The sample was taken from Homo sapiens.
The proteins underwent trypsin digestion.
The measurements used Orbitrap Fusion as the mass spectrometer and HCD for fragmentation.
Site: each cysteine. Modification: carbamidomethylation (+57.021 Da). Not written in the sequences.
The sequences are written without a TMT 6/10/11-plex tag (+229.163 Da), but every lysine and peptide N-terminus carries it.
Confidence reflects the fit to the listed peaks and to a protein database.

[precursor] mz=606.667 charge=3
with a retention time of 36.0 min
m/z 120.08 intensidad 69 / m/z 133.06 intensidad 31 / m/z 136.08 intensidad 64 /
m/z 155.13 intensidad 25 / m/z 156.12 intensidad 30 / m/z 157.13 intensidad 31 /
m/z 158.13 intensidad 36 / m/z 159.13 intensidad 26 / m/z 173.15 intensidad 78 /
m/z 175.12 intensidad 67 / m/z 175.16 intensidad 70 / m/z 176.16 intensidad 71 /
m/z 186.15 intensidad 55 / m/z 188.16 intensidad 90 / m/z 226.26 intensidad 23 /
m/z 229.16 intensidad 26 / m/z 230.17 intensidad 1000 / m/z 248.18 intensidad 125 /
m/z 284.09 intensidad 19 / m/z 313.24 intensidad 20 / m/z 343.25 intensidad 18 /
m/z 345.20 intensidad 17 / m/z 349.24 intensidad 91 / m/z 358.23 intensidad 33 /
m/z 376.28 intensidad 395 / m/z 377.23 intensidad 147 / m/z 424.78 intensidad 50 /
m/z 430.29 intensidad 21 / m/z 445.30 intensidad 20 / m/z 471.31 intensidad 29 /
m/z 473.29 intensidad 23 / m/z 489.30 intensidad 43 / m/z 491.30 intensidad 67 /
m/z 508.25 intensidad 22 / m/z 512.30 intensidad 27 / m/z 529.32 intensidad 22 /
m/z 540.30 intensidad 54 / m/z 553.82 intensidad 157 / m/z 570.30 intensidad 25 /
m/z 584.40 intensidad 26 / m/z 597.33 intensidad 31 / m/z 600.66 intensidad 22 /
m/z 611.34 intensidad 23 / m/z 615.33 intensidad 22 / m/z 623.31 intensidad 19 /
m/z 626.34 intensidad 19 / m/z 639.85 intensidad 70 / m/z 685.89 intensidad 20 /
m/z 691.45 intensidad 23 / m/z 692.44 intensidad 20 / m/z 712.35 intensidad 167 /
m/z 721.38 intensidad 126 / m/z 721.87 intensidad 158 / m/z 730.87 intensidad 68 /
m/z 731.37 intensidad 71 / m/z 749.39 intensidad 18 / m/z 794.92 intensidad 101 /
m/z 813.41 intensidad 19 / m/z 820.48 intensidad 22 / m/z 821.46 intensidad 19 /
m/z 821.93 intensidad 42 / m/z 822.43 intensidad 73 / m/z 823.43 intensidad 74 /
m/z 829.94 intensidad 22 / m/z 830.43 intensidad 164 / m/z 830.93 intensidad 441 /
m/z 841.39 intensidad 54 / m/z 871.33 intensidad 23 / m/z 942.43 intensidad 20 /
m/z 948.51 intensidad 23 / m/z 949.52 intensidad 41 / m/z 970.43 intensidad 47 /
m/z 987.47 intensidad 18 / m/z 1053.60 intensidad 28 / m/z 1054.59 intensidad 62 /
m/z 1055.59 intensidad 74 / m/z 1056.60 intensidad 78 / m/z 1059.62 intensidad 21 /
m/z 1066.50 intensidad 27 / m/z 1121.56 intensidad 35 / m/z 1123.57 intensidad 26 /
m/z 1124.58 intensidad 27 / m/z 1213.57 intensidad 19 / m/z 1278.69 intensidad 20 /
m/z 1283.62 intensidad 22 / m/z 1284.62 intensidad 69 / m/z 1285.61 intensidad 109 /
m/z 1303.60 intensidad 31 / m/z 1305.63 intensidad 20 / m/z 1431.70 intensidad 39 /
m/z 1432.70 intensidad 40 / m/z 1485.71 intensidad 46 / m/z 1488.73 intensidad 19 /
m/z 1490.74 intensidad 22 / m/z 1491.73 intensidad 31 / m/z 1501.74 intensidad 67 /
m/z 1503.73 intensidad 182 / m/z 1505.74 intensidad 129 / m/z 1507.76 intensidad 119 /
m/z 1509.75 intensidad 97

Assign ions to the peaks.
376.28 is y1 | 491.30 is y2 | 424.78 is y3^2 | 489.30 is y4^2 | 553.82 is y5^2 | 611.34 is y6^2 | 1278.69 is y7 | 639.85 is y7^2 | 721.38 is y8^2 | 377.23 is b1 | 540.30 is b2 | 597.33 is b3 | 712.35 is b4 | 841.39 is b5 | 970.43 is b6 | 721.87 is b8^2 | 473.29 is y2-18 | 349.24 is a1 | 512.30 is a2 | 942.43 is a6 | 600.66 is precursor-18^3 | 731.37 is int DEEK | 120.08 is immonium F | 136.08 is immonium Y | 230.17 is tag ion

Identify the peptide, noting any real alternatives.
FYGDEEKDK
Confidence: 0.99

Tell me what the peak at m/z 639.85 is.
mz=639.85; ion=y7^2; description=the last 7 residues (GDEEKDK), charge 2+